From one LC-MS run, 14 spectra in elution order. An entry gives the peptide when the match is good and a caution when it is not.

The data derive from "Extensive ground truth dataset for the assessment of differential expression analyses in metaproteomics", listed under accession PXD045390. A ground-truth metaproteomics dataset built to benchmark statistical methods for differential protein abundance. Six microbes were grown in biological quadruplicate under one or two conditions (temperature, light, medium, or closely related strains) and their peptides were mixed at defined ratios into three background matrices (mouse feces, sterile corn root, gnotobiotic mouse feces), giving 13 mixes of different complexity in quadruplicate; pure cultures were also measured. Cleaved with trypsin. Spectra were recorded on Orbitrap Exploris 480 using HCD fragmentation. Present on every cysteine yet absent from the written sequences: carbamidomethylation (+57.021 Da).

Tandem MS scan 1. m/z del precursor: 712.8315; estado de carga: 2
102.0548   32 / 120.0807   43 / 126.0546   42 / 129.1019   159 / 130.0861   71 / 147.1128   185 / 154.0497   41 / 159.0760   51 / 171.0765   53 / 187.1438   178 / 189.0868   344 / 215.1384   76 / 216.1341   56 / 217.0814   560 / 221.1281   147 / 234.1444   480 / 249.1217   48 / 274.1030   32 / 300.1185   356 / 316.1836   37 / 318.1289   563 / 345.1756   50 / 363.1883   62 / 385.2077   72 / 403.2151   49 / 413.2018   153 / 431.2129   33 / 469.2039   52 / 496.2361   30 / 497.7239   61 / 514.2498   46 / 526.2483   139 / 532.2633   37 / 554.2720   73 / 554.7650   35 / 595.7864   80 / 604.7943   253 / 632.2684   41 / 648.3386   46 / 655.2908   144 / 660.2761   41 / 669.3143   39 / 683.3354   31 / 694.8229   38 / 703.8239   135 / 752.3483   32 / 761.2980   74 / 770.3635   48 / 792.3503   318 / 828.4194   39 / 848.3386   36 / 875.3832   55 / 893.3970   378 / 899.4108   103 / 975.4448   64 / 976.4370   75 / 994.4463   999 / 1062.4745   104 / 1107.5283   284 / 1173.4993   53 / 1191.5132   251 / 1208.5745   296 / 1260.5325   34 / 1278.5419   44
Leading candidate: SETITTHEYESK, 65%; else SETLTTHEYESK, 30%
The sequence fits with Ile and with Leu.
Annotation (first sequence): imm. E = 102.0548; y1-H2O = 129.1019; y1-NH3 = 130.0861; y1 = 147.1128; int. TI-CO = 187.1438; a2 = 189.0868; int. TI = 215.1384; y2-H2O = 216.1341; b2 = 217.0814; y2 = 234.1444; b3-H2O = 300.1185; int. TIT = 316.1836; b3 = 318.1289; y3-H2O = 345.1756; y3 = 363.1883; a4 = 403.2151; b4-H2O = 413.2018; b4 = 431.2129; int. TTHE = 469.2039; y8^2+ = 497.7239; b5-H2O = 514.2498; y4 = 526.2483; b5 = 532.2633; y9^2+ = 554.2720; y10-H2O^2+ = 595.7864; y10^2+ = 604.7943; y5 = 655.2908; y11^2+ = 669.3143; precursor-H2O^2+ = 703.8239; b7-H2O = 752.3483; b7 = 770.3635; y6 = 792.3503; y7-H2O = 875.3832; y7 = 893.3970; b8 = 899.4108; y8-H2O = 976.4370; y8 = 994.4463; b9 = 1062.4745; y9 = 1107.5283; b10-H2O = 1173.4993; b10 = 1191.5132; y10 = 1208.5745; b11-H2O = 1260.5325; b11 = 1278.5419

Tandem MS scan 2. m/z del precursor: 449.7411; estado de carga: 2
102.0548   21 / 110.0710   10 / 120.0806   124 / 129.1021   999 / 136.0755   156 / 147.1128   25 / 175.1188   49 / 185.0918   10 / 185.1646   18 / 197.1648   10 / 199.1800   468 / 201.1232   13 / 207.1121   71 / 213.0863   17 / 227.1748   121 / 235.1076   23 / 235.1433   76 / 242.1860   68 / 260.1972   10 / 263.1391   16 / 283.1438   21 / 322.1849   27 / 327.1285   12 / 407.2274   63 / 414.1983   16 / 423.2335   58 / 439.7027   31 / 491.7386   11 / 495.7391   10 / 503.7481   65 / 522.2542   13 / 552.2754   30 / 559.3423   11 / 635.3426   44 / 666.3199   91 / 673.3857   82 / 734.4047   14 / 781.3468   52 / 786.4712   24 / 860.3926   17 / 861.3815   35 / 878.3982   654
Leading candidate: YVIDPYK with an M+1 precursor, 80%
Annotation: y1-H2O = 129.1021; imm. Y = 136.0755; y1 = 147.1128; a2 = 235.1433; b2 = 263.1391; y3 = 407.2274; y4 = 522.2542; y5 = 635.3426; y6 = 734.4047

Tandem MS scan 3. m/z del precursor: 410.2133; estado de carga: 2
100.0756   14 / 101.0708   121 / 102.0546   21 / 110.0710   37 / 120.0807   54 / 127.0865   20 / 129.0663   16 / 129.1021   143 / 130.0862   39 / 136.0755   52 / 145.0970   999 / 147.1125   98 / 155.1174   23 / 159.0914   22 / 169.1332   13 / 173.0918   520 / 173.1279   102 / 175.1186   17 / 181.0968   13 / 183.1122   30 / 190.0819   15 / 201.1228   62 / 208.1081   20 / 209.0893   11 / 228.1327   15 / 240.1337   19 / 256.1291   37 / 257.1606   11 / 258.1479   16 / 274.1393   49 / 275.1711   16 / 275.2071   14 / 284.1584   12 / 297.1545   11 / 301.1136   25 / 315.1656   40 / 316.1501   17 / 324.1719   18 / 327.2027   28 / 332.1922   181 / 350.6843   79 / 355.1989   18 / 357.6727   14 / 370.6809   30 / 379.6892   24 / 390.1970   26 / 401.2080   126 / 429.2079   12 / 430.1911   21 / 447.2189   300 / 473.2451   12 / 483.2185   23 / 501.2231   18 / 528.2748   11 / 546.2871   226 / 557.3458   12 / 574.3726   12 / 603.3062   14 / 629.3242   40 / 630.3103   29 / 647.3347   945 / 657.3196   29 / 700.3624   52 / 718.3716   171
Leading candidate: TATVDGQK, 99%
Formula: C33H58N10O14 | Precursor mass error: -1.6 ppm | Bond coverage: 7 of 7
Annotation: imm. Q = 101.0708; y1-H2O = 129.1021; y1-NH3 = 130.0862; a2 = 145.0970; y1 = 147.1125; b2 = 173.0918; int. TV-CO = 173.1279; int. TV-H2O = 183.1122; int. TV = 201.1228; b3-H2O = 256.1291; y2-H2O = 257.1606; b3 = 274.1393; y2 = 275.1711; int. DGQ = 301.1136; y3-NH3 = 315.1656; int. TVD = 316.1501; y6^2+ = 324.1719; y3 = 332.1922; y7-H2O^2+ = 350.6843; b4-H2O = 355.1989; precursor-H2O^2+ = 401.2080; y4-H2O = 429.2079; y4-NH3 = 430.1911; y4 = 447.2189; y5-H2O = 528.2748; y5 = 546.2871; y6-H2O = 629.3242; y6-NH3 = 630.3103; y6 = 647.3347; y7-H2O = 700.3624; y7 = 718.3716

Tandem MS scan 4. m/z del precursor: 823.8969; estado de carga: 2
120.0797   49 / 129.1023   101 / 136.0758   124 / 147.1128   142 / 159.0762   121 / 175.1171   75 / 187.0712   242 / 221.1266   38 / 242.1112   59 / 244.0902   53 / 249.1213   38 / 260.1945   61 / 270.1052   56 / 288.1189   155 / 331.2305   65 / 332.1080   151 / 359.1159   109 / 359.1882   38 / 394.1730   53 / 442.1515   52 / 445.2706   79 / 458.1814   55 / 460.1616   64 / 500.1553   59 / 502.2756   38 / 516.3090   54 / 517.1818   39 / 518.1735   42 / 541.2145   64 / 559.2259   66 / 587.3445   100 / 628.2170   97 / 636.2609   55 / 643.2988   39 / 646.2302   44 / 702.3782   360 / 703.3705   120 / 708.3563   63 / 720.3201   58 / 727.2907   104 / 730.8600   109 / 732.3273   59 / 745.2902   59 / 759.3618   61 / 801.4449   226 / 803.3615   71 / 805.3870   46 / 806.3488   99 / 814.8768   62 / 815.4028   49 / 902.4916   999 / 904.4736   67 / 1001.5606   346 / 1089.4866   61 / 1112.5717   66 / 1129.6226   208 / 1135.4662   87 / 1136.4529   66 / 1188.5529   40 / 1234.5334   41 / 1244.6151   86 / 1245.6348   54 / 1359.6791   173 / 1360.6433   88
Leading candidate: DATN(deam)DQVTVDAANAIK, 80%
Annotation: y1-H2O = 129.1023; y1 = 147.1128; a2 = 159.0762; b2 = 187.0712; int. DQ = 244.0902; y2 = 260.1945; b3-H2O = 270.1052; b3 = 288.1189; y3 = 331.2305; int. TN(deam)D = 332.1080; y4 = 445.2706; b5-H2O = 500.1553; y5 = 516.3090; b5 = 518.1735; y6 = 587.3445; b6-H2O = 628.2170; b6 = 646.2302; y7 = 702.3782; b7-H2O = 727.2907; y14^2+ = 730.8600; b7 = 745.2902; y8 = 801.4449; precursor-H2O^2+ = 814.8768; y9 = 902.4916; y10 = 1001.5606; y11 = 1129.6226; y13 = 1359.6791

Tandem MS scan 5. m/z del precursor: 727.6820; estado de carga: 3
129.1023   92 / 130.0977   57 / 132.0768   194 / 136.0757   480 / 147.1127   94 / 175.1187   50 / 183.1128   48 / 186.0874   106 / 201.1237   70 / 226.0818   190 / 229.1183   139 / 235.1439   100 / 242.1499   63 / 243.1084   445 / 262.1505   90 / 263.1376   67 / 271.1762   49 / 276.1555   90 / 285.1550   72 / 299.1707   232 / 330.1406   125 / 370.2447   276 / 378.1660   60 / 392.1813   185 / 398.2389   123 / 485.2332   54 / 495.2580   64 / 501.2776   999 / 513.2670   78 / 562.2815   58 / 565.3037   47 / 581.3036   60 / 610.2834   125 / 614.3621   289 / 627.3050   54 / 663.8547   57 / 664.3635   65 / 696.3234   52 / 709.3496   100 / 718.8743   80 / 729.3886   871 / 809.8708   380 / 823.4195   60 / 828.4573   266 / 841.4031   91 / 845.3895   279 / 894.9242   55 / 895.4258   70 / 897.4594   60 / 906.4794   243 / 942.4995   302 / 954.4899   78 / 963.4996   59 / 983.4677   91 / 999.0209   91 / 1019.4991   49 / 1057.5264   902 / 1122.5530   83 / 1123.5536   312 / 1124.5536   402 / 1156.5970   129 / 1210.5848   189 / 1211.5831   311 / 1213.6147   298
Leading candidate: LDYVAPMNQEHAYAMAVEK with an M+1 precursor, 45%; else LDYVAPMNQEHAFAM(ox)AVEK with an M+1 precursor, 40%
The fragments do not clearly separate these candidates.
Annotation (first sequence): y1-H2O = 129.1023; imm. Y = 136.0757; y1 = 147.1127; a2 = 201.1237; b2 = 229.1183; y2 = 276.1555; b3 = 392.1813; b5 = 562.2815; y14^2+ = 809.8708; y15^2+ = 845.3895; y16^2+ = 894.9242; y16^2+ 13C = 895.4258; y9 = 1019.4991

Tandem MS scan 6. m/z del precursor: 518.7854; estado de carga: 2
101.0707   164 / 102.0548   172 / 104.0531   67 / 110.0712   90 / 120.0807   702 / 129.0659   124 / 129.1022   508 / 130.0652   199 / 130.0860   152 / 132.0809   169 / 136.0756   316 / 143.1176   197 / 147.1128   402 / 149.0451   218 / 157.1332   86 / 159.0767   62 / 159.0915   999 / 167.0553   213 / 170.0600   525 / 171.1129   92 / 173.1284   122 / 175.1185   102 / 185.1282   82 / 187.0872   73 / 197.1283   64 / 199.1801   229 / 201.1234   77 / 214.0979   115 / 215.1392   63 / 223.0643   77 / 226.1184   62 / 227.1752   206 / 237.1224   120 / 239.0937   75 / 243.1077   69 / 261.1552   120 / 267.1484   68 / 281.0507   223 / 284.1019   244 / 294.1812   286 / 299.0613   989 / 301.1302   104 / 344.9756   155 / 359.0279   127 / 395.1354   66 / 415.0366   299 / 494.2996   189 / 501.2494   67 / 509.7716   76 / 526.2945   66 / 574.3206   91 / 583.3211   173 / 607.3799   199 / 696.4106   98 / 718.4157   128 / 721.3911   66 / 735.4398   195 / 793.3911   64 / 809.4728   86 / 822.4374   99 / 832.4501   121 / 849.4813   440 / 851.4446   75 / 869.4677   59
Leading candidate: WNQLSIFK with an M+1 precursor, 99%
Formula: C50H74N12O12 | Bond coverage: 6 of 7
Annotation: imm. Q = 101.0707; imm. F = 120.0807; y1-H2O = 129.1022; y1-NH3 = 130.0860; y1 = 147.1128; imm. W = 159.0915; b2-NH3 = 284.1019; y2 = 294.1812; b2 = 301.1302; y4 = 494.2996; precursor-NH3^2+ = 509.7716; y5 = 607.3799; y6-NH3 = 718.4157; y6 = 735.4398; y7-NH3 = 832.4501; y7 = 849.4813

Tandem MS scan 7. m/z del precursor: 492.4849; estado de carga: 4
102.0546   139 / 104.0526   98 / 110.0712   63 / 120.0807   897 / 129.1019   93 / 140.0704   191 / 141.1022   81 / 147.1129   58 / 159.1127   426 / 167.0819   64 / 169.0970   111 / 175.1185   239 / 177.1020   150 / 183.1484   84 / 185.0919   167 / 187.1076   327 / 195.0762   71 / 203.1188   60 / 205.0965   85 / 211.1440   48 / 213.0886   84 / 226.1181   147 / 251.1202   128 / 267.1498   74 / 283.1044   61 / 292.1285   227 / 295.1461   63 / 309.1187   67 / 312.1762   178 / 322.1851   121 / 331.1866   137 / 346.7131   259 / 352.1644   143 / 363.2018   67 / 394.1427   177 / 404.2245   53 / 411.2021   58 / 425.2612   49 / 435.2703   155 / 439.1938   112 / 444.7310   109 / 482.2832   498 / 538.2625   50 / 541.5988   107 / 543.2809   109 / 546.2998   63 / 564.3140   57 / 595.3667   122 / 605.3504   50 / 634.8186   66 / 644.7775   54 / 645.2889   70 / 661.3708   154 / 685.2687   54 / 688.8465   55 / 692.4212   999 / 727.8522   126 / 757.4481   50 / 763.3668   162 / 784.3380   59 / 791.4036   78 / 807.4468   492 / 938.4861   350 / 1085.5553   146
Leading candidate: not identified

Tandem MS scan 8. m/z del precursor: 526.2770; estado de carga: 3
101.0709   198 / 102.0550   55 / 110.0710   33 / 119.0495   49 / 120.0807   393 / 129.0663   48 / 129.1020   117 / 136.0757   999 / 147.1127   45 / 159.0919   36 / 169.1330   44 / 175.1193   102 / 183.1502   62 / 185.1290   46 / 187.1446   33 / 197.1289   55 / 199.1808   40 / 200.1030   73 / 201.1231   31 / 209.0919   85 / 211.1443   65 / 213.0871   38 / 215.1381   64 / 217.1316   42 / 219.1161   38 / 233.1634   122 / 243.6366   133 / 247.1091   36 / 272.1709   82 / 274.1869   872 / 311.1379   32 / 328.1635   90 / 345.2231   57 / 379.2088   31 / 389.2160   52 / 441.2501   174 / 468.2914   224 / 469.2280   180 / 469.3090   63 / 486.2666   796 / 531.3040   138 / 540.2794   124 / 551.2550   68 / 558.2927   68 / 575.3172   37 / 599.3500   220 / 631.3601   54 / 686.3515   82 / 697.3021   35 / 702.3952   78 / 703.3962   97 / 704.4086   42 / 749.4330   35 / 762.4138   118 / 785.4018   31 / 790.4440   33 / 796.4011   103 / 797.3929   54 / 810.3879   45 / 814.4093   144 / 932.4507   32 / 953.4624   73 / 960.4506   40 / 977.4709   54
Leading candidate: EPFIAQQYLPDVR with an M+1 precursor, 99%
Formula: C73H110N18O21 | Bond coverage: 8 of 12
Annotation: imm. Q = 101.0709; a1 = 102.0550; imm. F = 120.0807; imm. Y = 136.0757; y1 = 175.1193; int. LP-CO = 183.1502; int. IA = 185.1290; int. AQ = 200.1030; b2-H2O = 209.0919; int. LP = 211.1443; int. PD = 213.0871; y4^2+ = 243.6366; y2 = 274.1869; int. AQQ = 328.1635; y3 = 389.2160; y4 = 486.2666; b5-H2O = 540.2794; b5 = 558.2927; y5 = 599.3500; b6 = 686.3515; y6 = 762.4138; b7-H2O = 796.4011; b7 = 814.4093; b8-NH3 = 960.4506; b8 = 977.4709

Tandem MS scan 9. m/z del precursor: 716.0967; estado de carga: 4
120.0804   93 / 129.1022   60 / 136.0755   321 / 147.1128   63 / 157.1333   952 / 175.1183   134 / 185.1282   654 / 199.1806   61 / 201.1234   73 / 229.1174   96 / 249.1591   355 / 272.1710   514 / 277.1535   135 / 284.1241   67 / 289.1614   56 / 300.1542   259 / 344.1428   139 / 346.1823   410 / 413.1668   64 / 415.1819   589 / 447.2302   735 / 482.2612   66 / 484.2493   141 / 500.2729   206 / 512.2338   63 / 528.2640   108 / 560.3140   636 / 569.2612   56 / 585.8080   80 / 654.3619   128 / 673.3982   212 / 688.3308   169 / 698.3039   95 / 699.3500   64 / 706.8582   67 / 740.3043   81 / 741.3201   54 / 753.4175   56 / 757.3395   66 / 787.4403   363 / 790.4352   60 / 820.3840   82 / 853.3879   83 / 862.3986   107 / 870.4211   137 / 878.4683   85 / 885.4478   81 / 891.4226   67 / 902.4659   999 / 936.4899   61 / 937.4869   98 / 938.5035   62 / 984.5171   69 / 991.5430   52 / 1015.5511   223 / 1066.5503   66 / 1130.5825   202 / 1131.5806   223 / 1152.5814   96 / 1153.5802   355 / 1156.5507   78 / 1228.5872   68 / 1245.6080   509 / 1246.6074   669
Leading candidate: TAAAQAANYPFCTIEPNTGEVAVPDPR with an M+1 precursor, 85%
Formula: C124H190N34O42S | Bond coverage: 7 of 26
Annotation: imm. F = 120.0804; imm. Y = 136.0755; y1 = 175.1183; y2 = 272.1710; y4 = 484.2493; y6 = 654.3619; b8 = 699.3500; y7 = 753.4175; b9 = 862.3986

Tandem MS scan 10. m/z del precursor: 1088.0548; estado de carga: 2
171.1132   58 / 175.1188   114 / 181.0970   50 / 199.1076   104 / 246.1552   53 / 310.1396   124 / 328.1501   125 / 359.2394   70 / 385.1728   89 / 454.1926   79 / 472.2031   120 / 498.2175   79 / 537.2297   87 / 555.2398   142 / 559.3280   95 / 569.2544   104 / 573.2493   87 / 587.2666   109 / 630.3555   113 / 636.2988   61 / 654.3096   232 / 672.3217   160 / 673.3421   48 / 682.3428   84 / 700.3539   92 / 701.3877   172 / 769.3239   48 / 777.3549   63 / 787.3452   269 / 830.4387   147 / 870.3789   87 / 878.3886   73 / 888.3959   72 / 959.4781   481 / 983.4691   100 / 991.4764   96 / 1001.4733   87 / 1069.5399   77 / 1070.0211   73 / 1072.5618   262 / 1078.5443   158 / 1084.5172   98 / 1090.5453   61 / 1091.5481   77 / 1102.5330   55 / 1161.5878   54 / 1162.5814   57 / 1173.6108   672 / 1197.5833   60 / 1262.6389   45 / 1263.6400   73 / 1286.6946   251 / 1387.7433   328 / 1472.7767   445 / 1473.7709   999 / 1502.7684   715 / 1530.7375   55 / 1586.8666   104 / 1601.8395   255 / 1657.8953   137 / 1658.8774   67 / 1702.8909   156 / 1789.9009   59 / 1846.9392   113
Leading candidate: PTEGSTVDTLTIEEAAAELAR with an M+1 precursor, 90%
Formula: C91H152N24O37 | Bond coverage: 17 of 20
Annotation: a2 = 171.1132; y1 = 175.1188; b2-H2O = 181.0970; b2 = 199.1076; y2 = 246.1552; b3-H2O = 310.1396; b3 = 328.1501; y3 = 359.2394; b4 = 385.1728; b5-H2O = 454.1926; b5 = 472.2031; b6-H2O = 555.2398; b6 = 573.2493; y6 = 630.3555; b7-H2O = 654.3096; b7 = 672.3217; y7 = 701.3877; b8 = 787.3452; y8 = 830.4387; b9-H2O = 870.3789; b9 = 888.3959; y9 = 959.4781; b10-H2O = 983.4691; b10 = 1001.4733; y10 = 1072.5618; precursor-H2O^2+ = 1078.5443; b11-H2O = 1084.5172; b11 = 1102.5330; y11 = 1173.6108; y12 = 1286.6946; y13 = 1387.7433; y14 = 1502.7684; y15 = 1601.8395; y16 = 1702.8909; y17 = 1789.9009; y18 = 1846.9392

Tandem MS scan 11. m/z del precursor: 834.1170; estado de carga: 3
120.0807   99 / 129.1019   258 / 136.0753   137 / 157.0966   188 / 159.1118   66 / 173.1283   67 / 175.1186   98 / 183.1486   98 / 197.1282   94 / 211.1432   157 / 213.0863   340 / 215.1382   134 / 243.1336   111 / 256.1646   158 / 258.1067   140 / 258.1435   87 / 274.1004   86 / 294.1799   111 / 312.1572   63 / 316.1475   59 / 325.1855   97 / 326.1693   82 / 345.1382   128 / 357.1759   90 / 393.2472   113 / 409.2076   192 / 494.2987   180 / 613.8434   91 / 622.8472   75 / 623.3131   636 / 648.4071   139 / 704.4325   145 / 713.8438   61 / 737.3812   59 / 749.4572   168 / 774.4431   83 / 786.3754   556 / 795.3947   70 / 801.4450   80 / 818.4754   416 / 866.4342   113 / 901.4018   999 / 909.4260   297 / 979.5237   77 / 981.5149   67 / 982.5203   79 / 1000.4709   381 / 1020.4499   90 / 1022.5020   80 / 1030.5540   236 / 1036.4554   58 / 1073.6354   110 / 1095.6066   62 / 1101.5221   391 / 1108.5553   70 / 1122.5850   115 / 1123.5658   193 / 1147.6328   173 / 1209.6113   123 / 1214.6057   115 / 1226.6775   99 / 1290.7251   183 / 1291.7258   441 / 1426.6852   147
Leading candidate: GVVPPVVTPLNPDLTVDYPSYTR with an M+1 precursor, 90%
Formula: C115H179N27O35 | Bond coverage: 12 of 22
Annotation: a2 = 129.1019; imm. Y = 136.0753; b2 = 157.0966; y1 = 175.1186; int. PL-CO = 183.1486; int. VP = 197.1282; int. PL = 211.1432; int. PD = 213.0863; int. LT = 215.1382; b3 = 256.1646; int. VPP = 294.1799; y5^2+ = 312.1572; int. TVD = 316.1475; int. PLN = 325.1855; int. PDL = 326.1693; int. VVPP = 393.2472; int. PPVVT = 494.2987; y5 = 623.3131; b7 = 648.4071; y12^2+ = 713.8438; b8 = 749.4572; y6 = 786.3754; y7 = 901.4018; y8 = 1000.4709; b11 = 1073.6354; y9 = 1101.5221; y20^2+ = 1122.5850; y10 = 1214.6057; y12 = 1426.6852

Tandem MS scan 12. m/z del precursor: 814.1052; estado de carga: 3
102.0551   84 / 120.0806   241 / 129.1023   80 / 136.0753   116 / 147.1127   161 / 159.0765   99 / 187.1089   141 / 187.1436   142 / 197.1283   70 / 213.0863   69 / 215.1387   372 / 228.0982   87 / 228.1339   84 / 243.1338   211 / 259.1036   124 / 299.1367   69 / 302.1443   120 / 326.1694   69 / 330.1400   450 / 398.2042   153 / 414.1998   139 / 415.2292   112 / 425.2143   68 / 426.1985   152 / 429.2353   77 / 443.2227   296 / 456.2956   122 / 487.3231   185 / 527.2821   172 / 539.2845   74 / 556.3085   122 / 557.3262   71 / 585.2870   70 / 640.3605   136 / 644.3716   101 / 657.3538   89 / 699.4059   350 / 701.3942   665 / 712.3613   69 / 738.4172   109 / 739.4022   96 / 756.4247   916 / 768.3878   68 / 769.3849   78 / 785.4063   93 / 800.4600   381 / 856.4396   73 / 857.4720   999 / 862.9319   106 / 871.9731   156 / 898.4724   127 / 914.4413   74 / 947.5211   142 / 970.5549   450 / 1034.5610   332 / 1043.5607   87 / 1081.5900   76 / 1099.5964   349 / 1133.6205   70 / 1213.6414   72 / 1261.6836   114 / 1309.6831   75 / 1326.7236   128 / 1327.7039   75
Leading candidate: GSNAILTVDLENLEITGPDGGLIK with an M+1 precursor, 98%
Formula: C106H179N27O38 | Bond coverage: 14 of 23
Annotation: imm. E = 102.0551; y1-H2O = 129.1023; y1 = 147.1127; int. TG = 159.0765; y3^2+ = 187.1436; int. LT-H2O = 197.1283; int. PD = 213.0863; int. LT = 215.1387; int. NL = 228.1339; int. LE = 243.1338; b3 = 259.1036; a4 = 302.1443; b4 = 330.1400; a5 = 415.2292; b5-H2O = 425.2143; b5-NH3 = 426.1985; y9^2+ = 429.2353; b5 = 443.2227; y5 = 487.3231; b6-NH3 = 539.2845; b6 = 556.3085; b7 = 657.3538; y7 = 699.4059; b8-H2O = 738.4172; b8-NH3 = 739.4022; b8 = 756.4247; y9 = 857.4720; y10 = 970.5549; y11-H2O = 1081.5900; y11 = 1099.5964; y13 = 1326.7236

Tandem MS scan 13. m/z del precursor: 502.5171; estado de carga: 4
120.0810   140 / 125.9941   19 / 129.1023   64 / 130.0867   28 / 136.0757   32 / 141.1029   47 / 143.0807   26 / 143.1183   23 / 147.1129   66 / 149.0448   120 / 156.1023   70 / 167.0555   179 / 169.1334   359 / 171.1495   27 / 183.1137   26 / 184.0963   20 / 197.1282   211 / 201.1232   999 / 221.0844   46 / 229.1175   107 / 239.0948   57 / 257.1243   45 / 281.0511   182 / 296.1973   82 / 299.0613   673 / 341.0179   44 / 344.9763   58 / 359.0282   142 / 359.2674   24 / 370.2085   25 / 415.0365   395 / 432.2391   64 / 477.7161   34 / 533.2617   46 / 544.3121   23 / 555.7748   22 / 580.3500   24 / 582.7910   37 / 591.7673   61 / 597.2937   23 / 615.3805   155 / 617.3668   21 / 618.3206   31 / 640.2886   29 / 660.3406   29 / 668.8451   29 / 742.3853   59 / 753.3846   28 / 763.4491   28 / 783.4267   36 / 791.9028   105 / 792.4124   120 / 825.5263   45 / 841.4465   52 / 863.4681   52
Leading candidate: DIPVVFTAVSDPLGAQLVK, carrying a calcium ion in place of two protons (+37.947 Da) at an undetermined site, 90%
Annotation: imm. F = 120.0810; y1-H2O = 129.1023; y1-NH3 = 130.0867; y1 = 147.1129; a2 = 201.1232; b2 = 229.1175; int. GAQ = 257.1243; int. PVV = 296.1973; y3 = 359.2674; int. LGAQ = 370.2085; y10^2+ = 533.2617; int. PVVFT = 544.3121; int. PLGAQL = 580.3500; y11^2+ = 582.7910; y6 = 615.3805; y12^2+ = 618.3206; y13-NH3^2+ = 660.3406; y13^2+ = 668.8451; y14^2+ = 742.3853; y15^2+ = 791.9028; y8 = 825.5263; y16^2+ = 841.4465

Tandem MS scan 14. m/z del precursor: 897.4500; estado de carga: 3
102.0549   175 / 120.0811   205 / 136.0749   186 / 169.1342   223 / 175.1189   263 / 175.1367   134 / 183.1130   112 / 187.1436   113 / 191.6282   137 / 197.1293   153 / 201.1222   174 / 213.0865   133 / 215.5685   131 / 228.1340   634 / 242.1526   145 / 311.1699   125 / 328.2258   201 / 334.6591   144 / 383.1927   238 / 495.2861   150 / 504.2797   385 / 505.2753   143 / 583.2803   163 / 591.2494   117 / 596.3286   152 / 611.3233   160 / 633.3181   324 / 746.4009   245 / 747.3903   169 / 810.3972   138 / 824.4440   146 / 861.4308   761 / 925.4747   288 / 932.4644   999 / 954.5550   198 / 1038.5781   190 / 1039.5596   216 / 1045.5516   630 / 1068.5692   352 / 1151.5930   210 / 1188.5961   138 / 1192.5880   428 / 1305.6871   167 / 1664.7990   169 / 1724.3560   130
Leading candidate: INPVADAETIETELM(ox)LADLESLER with an M+2 precursor, 99%
Formula: C114H190N28O44S | Bond coverage: 13 of 23
Annotation: imm. E = 102.0549; int. PV-CO = 169.1342; y1 = 175.1189; int. SL-H2O = 183.1130; int. PV = 197.1293; int. SL = 201.1222; b2 = 228.1340; int. NPV = 311.1699; int. PVAD = 383.1927; b5 = 495.2861; y4 = 504.2797; y5 = 633.3181; y6 = 746.4009; b8 = 810.3972; y7 = 861.4308; y8 = 932.4644; y9 = 1045.5516; y10 = 1192.5880; y11 = 1305.6871; y14 = 1664.7990